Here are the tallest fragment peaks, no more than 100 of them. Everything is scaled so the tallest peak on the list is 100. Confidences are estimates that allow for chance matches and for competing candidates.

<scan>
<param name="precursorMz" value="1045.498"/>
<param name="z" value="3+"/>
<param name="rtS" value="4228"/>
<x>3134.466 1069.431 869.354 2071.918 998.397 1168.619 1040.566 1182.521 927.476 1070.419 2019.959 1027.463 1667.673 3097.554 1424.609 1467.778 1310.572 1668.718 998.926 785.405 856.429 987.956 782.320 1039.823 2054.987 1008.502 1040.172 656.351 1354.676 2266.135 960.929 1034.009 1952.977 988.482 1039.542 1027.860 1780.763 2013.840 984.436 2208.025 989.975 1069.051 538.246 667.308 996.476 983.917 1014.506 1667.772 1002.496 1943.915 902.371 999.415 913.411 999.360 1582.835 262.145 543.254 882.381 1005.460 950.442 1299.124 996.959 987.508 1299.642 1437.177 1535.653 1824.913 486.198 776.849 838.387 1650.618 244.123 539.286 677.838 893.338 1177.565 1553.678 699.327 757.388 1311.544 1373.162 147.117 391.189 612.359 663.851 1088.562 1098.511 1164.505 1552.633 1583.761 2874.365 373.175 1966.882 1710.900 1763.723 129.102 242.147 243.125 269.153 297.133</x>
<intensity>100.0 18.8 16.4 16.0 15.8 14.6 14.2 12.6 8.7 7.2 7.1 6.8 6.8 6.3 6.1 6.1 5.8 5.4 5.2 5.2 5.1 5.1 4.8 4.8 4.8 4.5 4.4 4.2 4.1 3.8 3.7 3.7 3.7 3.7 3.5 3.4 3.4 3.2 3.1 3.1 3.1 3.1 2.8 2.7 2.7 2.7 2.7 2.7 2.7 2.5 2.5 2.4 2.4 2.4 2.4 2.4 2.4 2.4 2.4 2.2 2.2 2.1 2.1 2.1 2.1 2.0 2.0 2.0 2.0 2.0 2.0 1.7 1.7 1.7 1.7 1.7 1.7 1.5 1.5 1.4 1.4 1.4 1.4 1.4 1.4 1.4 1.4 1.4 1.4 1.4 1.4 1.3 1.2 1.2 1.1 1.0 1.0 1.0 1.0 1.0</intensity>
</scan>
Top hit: KIEDAVEAAIQWLDQNQLAESDEFEDK (very strong, 99%)
Modifications: none | Backbone bonds with an ion: 19 of 26 | Measured neutral mass: 3133.472 Da
What each peak is:
129.102: y1-H2O
262.145: y2
373.175: y3-H2O
391.189: y3
486.198: internal DQNQ
538.246: y4
539.286: b5-H2O
543.254: internal QWLD
656.351: b6
776.849: y13++
782.320: y6
785.405: b7
856.429: b8
869.354: y7
882.381: y15-NH3++
927.476: b9
983.917: y16++
998.397: y8
1039.823: precursor-NH3+++
1040.566: b10
1069.051: b19++
1069.431: y9
1164.505: y10-H2O
1168.619: b11
1182.521: y10
1299.124: b23++
1310.572: y11
1354.676: b12
1424.609: y12
1437.177: b25++
1467.778: b13
1535.653: y13-NH3
1582.835: b14
1667.673: y14
1710.900: b15
1780.763: y15
1824.913: b16
1952.977: b17
1966.882: y16
2208.025: y18
2266.135: b20
3134.466: precursor

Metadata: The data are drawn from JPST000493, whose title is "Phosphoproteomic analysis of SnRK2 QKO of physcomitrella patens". The sample: organism: Physcomitrella patens. Protease for the digest: trypsin. Mass spectrometer: TripleTOF 5600.